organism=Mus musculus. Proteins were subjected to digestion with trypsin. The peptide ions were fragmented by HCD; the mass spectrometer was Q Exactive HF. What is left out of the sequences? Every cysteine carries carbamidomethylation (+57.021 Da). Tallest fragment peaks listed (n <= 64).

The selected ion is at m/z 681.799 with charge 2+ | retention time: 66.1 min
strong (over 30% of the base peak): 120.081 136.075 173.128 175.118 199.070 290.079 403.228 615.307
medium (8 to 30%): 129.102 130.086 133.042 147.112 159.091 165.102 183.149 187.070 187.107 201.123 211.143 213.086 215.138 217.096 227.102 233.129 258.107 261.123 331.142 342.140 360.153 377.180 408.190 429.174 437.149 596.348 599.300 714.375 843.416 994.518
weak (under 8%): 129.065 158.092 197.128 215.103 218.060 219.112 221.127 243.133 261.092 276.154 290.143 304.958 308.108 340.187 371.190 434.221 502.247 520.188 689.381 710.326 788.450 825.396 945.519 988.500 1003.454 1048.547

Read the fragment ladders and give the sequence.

The precursor's neutral mass is 1361.583 Da, given m/z 681.799 and charge 2+.

y series, C-terminal residue first, counted from water plus a proton (19.018):
y1 175.118: +156.100 = R
y2 290.143: +115.025 = D
y3 403.228: +113.085 = L/I
y5 615.307: +212.079 = tentatively D + P, order unknown
y6 714.375: +99.068 = V
y7 843.416: +129.041 = E
y8 1003.454: +160.038 = C(+57.02)
The gap from the last y ion to the whole peptide (MH+) is 359.14, which corresponds to a stretch that the mass alone does not identify

From a start of one proton (1.007), the b ions read from the N-terminal end:
b2 213.086: +212.079 = tentatively D + P, order unknown
b3 360.153: +147.067 = F
b4 520.188: +160.035 = C(+57.02)

Result: [212.079]FCEV[212.079]LDR, incomplete where a mass is shown. Each L may be isoleucine.

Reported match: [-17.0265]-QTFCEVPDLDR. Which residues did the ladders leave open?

The gap of 212.079 is [-17.0265]-QT, calculated 212.080.
The gap of 212.079 is PD, calculated 212.080.
Its calculated mass is 1361.592 Da, and the precursor gives 1361.583.

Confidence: 0.99
Fragment assignments:
615.307 y(5)
120.081 Imm-F
175.118 y(1)
403.228 y(3)
290.079 CE internal
714.375 y(6)
133.042 Imm-C(cam)
843.416 y(7)
213.086 b(2)
342.140 b(3)-H2O
360.153 b(3)
437.149 FCE internal
290.143 y(2)
1003.454 y(8)
197.128 VP internal
520.188 b(4)
158.092 y(1)-NH3
308.108 FC internal